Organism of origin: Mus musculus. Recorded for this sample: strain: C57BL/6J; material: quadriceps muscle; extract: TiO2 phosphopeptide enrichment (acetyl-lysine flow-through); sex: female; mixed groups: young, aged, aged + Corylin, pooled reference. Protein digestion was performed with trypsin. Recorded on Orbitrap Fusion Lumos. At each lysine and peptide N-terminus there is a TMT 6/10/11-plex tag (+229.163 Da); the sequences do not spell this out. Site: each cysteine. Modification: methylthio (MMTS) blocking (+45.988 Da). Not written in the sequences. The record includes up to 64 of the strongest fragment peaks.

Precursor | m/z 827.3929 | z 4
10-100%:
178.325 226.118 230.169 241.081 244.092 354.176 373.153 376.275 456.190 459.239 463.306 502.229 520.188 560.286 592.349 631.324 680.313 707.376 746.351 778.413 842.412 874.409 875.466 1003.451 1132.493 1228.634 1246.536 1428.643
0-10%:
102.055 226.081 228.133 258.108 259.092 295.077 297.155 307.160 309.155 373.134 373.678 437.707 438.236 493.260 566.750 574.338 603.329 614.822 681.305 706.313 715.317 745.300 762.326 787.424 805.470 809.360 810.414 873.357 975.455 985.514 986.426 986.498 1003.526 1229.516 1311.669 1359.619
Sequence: NDTADQEENLSLPQM[Oxidation]M[Oxidation]PQQPADESK [0.99]
Mods: oxidation on M15 and oxidation on M16
Monoisotopic mass: 3305.5433 Da
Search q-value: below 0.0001
Protein: Cardiomyopathy-associated protein 5 (Cmya5, Q70KF4)
Residues: 345-369
Protein's organism: Mus musculus
Neutral mass: 3305.542 Da
Peak annotations: 376.275 y1; 463.306 y2; 592.349 y3; 707.376 y4; 778.413 y5; 875.466 y6; 438.236 y6^2+; 1003.526 y7; 1228.634 y9; 614.822 y9^2+; 459.239 b2; 560.286 b3; 631.324 b4; 746.351 b5; 874.409 b6; 1003.451 b7; 1132.493 b8; 1246.536 b9; 1359.619 b10; 574.338 y3-H2O; 985.514 y7-H2O; 986.498 y7-NH3; 493.260 y7-H2O^2+; 1311.669 y10-CH4SO; 986.426 b7-NH3; 1229.516 b9-NH3; 1428.643 b11-H2O; 603.329 a4; 975.455 a7; 226.118 internal-PQ; 228.133 internal-NL; 241.081 internal-EE-H2O; 244.092 internal-DQ; 258.108 internal-QE; 259.092 internal-EE; 295.077 internal-M[Oxidation]M[Oxidation]; 297.155 internal-QPA; 354.176 internal-PQQ; 373.134 internal-DQE; 373.153 internal-PQM[Oxidation]; 520.188 internal-PQM[Oxidation]M[Oxidation]; 745.300 internal-PQM[Oxidation]M[Oxidation]PQ; 102.055 immonium E; 230.169 whole tag